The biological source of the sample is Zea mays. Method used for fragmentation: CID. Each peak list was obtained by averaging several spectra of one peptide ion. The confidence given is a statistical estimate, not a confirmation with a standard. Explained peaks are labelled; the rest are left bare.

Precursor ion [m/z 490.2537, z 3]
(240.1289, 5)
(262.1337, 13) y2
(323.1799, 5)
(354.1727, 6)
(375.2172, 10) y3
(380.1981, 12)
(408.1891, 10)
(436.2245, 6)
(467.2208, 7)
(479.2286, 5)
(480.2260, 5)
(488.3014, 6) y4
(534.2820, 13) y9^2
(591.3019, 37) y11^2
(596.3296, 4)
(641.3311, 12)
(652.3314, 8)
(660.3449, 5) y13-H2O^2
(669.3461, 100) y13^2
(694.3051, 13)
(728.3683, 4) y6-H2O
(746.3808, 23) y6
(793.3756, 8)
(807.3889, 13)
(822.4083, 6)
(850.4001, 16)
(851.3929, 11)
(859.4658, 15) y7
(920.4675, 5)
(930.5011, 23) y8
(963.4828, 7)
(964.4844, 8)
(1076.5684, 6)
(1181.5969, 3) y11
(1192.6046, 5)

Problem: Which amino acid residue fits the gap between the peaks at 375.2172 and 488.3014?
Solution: The gap comes to 113.0842. The residue that fits is leucine or isoleucine (L/I), residue mass 113.0841.

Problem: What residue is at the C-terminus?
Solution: K (lysine).

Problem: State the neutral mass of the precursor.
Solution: 1467.739 Da, from (m/z − 1.00728) × 3.

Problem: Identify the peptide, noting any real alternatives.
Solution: MGVGGHALEEIIDK
Match probability: 0.99

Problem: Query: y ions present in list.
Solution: y2, y3, y4, y6, y7, y8, y9, y11 and y13.

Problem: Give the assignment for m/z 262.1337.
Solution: The identity of the m/z 262.1337 peak is y2: the last 2 residues (DK), charge 1+.

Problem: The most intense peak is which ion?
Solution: For m/z 669.3461, the assignment is y13^2: the last 13 residues (GVGGHALEEIIDK), charge 2+.